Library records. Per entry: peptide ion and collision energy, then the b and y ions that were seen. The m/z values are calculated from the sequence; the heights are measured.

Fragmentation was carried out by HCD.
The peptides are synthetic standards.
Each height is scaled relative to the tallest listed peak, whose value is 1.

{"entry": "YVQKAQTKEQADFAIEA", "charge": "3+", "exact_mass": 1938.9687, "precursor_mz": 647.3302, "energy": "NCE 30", "msms": [[219.098, 0.355, "y2"], [263.139, 0.289, "b2"], [332.182, 0.111, "y3"], [391.198, 0.267, "b3"], [519.293, 0.089, "b4"], [538.790, 0.022, "b9^2"], [590.330, 0.156, "b5"], [602.820, 0.089, "b10^2"], [638.338, 0.222, "b11^2"], [695.852, 0.556, "b12^2"], [718.388, 0.222, "b6"], [769.386, 0.378, "b13^2"], [804.904, 1.000, "b14^2"], [819.436, 0.156, "b7"], [839.426, 0.067, "y15^2"], [861.446, 0.178, "b15^2"], [925.968, 0.044, "b16^2"], [947.531, 0.044, "b8"], [1076.573, 0.067, "b9"], [1204.632, 0.044, "b10"]]}

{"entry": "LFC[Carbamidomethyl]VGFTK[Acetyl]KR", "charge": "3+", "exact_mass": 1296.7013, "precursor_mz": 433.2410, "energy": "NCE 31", "msms": [[175.119, 0.090, "y1"], [261.160, 0.050, "b2"], [287.687, 0.030, "y4^2"], [303.214, 0.050, "y2"], [361.221, 0.040, "y5^2"], [389.732, 0.210, "y6^2"], [421.190, 0.010, "b3"], [439.266, 0.160, "y7^2"], [473.319, 0.080, "y3"], [519.282, 0.330, "y8^2"], [574.367, 0.220, "y4"], [592.816, 0.160, "y9^2"], [721.436, 0.130, "y5"], [778.457, 1.000, "y6"], [877.525, 0.320, "y7"], [1037.556, 0.030, "y8"]]}

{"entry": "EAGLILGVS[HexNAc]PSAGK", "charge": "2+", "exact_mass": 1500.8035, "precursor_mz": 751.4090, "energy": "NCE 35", "msms": [[147.113, 0.020, "y1"], [201.087, 0.060, "b2"], [204.134, 0.060, "y2"], [258.108, 0.420, "b3"], [275.171, 0.100, "y3"], [362.203, 0.060, "y4"], [371.193, 0.400, "b4"], [459.256, 1.000, "y5"], [484.277, 0.160, "b5"], [597.361, 0.030, "b6"], [654.382, 0.040, "b7"], [749.368, 0.020, "y6"], [753.451, 0.030, "b8"], [905.457, 0.060, "y8"], [1018.542, 0.070, "y9"]]}

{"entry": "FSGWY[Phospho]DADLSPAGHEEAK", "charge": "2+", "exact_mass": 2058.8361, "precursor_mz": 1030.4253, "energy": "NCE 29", "msms": [[147.113, 0.040, "y1"], [218.150, 0.090, "y2"], [347.193, 0.060, "y3"], [476.235, 0.080, "y4"], [478.208, 0.090, "b4"], [670.315, 0.250, "y6"], [721.238, 0.180, "b5"], [836.265, 0.140, "b6"], [838.405, 1.000, "y8"], [913.375, 0.300, "y16^2"], [925.437, 0.700, "y9"], [956.891, 0.080, "y17^2"], [957.373, 0.150, "b17^2"], [1022.329, 0.200, "b8"], [1038.521, 0.300, "y10"], [1153.548, 0.290, "y11"], [1222.445, 0.070, "b10"], [1224.585, 0.080, "y12"], [1339.612, 0.260, "y13"], [1582.642, 0.160, "y14"]]}

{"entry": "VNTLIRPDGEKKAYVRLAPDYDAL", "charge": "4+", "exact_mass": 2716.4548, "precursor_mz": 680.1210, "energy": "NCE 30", "msms": [[132.102, 0.487, "y1"], [203.139, 0.189, "y2"], [214.119, 0.108, "b2"], [315.166, 0.041, "b3"], [674.349, 0.041, "y18^3"], [675.725, 0.068, "b18^3"], [676.388, 0.122, "b12^2"], [708.076, 0.014, "b19^3"], [711.907, 0.081, "b13^2"], [746.418, 0.257, "b20^3"], [747.901, 0.014, "y13^2"], [793.438, 0.068, "b14^2"], [800.773, 0.081, "b21^3"], [801.773, 0.027, "y21^3"], [835.455, 0.014, "y22^3"], [839.115, 1.000, "b22^3"], [862.794, 0.365, "b23^3"], [873.469, 0.014, "y23^3"], [909.515, 0.081, "b8"], [1013.084, 0.068, "b18^2"], [1095.579, 0.054, "b10"], [1119.124, 0.027, "b20^2"], [1223.674, 0.041, "b11"], [1258.169, 0.054, "b22^2"]]}

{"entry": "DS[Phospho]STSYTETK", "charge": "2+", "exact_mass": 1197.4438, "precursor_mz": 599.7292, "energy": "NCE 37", "msms": [[147.113, 0.440, "y1"], [248.160, 1.000, "y2"], [283.033, 0.040, "b2"], [377.203, 0.200, "y3"], [478.251, 0.640, "y4"], [641.314, 0.550, "y5"], [728.346, 1.000, "y6"], [829.394, 0.590, "y7"], [916.426, 0.100, "y8"]]}

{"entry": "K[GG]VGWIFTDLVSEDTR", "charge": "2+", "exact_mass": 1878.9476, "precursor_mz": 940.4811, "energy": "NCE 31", "msms": [[175.119, 0.050, "y1"], [276.167, 0.630, "y2"], [342.214, 0.360, "b2"], [391.194, 0.080, "y3"], [399.235, 0.180, "b3"], [585.314, 0.380, "b4"], [607.268, 0.380, "y5"], [698.398, 0.350, "b5"], [706.337, 0.160, "y6"], [819.421, 0.330, "y7"], [845.467, 0.100, "b6"], [934.448, 0.240, "y8"], [946.515, 0.040, "b7"], [1035.495, 0.430, "y9"], [1182.564, 1.000, "y10"], [1273.694, 0.060, "b10"], [1295.648, 0.680, "y11"], [1481.727, 0.160, "y12"], [1538.749, 0.810, "y13"], [1637.817, 0.100, "y14"]]}

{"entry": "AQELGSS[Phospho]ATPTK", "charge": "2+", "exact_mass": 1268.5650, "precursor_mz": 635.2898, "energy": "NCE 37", "msms": [[147.113, 0.260, "y1"], [200.103, 0.780, "b2"], [248.160, 0.130, "y2"], [329.146, 0.310, "b3"], [345.213, 1.000, "y3"], [446.261, 0.120, "y4"], [828.350, 0.110, "y8"], [941.434, 0.100, "y9"]]}

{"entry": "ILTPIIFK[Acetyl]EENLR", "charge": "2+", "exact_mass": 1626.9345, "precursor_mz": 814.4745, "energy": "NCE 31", "msms": [[175.119, 0.060, "y1"], [227.175, 0.530, "b2"], [288.203, 0.030, "y2"], [328.223, 0.160, "b3"], [402.246, 0.090, "y3"], [425.276, 0.090, "b4"], [489.256, 0.050, "y7^2"], [531.289, 0.130, "y4"], [538.360, 0.050, "b5"], [545.798, 0.060, "y8^2"], [602.340, 0.020, "y9^2"], [650.867, 0.450, "y10^2"], [660.331, 0.250, "y5"], [701.390, 0.150, "y11^2"], [830.437, 0.380, "y6"], [977.505, 1.000, "y7"], [1090.589, 0.880, "y8"], [1203.673, 0.220, "y9"], [1300.726, 0.970, "y10"], [1401.774, 0.200, "y11"]]}

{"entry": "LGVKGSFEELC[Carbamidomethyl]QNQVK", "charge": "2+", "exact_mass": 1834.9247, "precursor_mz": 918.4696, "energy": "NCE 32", "msms": [[147.113, 0.170, "y1"], [171.113, 0.120, "b2"], [246.181, 0.210, "y2"], [270.181, 0.110, "b3"], [374.240, 0.100, "y3"], [398.276, 0.090, "b4"], [455.298, 0.190, "b5"], [488.283, 0.230, "y4"], [542.330, 0.140, "b6"], [616.341, 0.140, "y5"], [689.398, 0.140, "b7"], [731.853, 0.060, "b13^2"], [776.372, 0.340, "y6"], [783.883, 0.760, "y13^2"], [795.883, 0.130, "b14^2"], [818.441, 0.120, "b8"], [833.417, 0.190, "y14^2"], [845.417, 0.040, "b15^2"], [861.928, 0.170, "y15^2"], [889.456, 0.220, "y7"], [947.483, 0.200, "b9"], [1018.499, 0.250, "y8"], [1060.567, 0.210, "b10"], [1147.541, 0.280, "y9"], [1220.598, 0.110, "b11"], [1294.610, 0.290, "y10"], [1348.657, 0.070, "b12"], [1381.642, 0.270, "y11"], [1438.663, 1.000, "y12"], [1462.699, 0.080, "b13"], [1566.758, 0.130, "y13"], [1590.758, 0.030, "b14"]]}

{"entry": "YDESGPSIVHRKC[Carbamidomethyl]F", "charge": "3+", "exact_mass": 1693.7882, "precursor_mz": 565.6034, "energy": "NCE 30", "msms": [[166.086, 0.060, "y1"], [279.098, 0.380, "b2"], [326.117, 0.080, "y2"], [408.140, 0.070, "b3"], [572.308, 0.280, "y9^2"], [600.819, 0.440, "y10^2"], [610.313, 0.060, "y4"], [644.335, 0.700, "y11^2"], [708.856, 0.790, "y12^2"], [747.372, 0.150, "y5"], [766.370, 1.000, "y13^2"], [846.440, 0.110, "y6"]]}

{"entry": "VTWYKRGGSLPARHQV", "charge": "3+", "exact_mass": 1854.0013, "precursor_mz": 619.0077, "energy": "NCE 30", "msms": [[201.123, 0.200, "b2"], [354.201, 0.225, "y6^2"], [474.756, 0.050, "b8^2"], [518.272, 0.075, "b9^2"], [574.814, 0.075, "b10^2"], [589.331, 0.100, "y11^2"], [610.342, 0.050, "y5"], [653.379, 0.175, "y12^2"], [707.395, 0.400, "y6"], [734.910, 0.550, "y13^2"], [736.910, 0.025, "b13^2"], [805.439, 0.050, "b14^2"], [827.950, 1.000, "y14^2"], [869.468, 0.025, "b15^2"], [878.474, 0.450, "y15^2"], [948.505, 0.050, "b8"], [1148.621, 0.050, "b10"]]}